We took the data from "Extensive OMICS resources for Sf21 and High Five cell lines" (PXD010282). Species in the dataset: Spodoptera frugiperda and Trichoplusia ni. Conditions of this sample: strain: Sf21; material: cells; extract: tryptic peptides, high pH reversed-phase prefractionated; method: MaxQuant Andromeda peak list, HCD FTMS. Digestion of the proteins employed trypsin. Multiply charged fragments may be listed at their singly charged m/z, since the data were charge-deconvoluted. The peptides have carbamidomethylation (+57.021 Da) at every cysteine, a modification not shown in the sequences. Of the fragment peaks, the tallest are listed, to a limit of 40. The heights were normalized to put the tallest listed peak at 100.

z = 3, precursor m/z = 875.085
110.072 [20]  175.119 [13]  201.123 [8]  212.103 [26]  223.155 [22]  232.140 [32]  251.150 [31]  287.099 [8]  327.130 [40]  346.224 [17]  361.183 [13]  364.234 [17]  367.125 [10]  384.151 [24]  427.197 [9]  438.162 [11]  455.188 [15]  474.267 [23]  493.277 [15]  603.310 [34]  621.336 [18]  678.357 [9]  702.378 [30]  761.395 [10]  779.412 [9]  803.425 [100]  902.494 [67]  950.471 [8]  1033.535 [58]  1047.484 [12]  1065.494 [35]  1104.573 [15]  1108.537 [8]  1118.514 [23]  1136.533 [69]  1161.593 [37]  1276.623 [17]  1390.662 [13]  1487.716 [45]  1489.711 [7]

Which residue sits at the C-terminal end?
Arginine [R].

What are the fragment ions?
{"175.119": "y1 +R", "232.140": "y2 +G", "361.183": "y3 +E", "474.267": "y4 +L", "603.310": "y5 +E", "702.378": "y6 +V", "803.425": "y7 +T", "902.494": "y8 +V", "1033.535": "y9 +M", "1104.573": "y10 +A", "1161.593": "y11 +G", "1276.623": "y12 +D", "1390.662": "y13 +N", "1487.716": "y14 +P", "251.150": "b2 +HI", "364.234": "b3 +I", "493.277": "b4 +E", "621.336": "b5 +Q", "678.357": "b6 +G", "779.412": "b7 +T", "950.471": "b9 +GN", "1065.494": "b10 +D", "1136.533": "b11 +A", "346.224": "b3-H2O", "761.395": "b7-H2O", "1047.484": "b10-H2O", "1118.514": "b11-H2O", "223.155": "a2", "1108.537": "a11", "201.123": "internal-VT", "212.103": "internal-PN", "287.099": "internal-GND", "327.130": "internal-PND", "384.151": "internal-PNDG", "455.188": "internal-PNDGA", "110.072": "Imm-H"}

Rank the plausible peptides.
HIIEQGTGNDAPNDGAMVTVELEGR [0.99]

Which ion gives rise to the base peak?
For m/z 803.425, the assignment is y7: the last 7 residues (TVELEGR), charge 1+.

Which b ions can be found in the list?
b2, b3, b4, b5, b6, b7, b9, b10 and b11.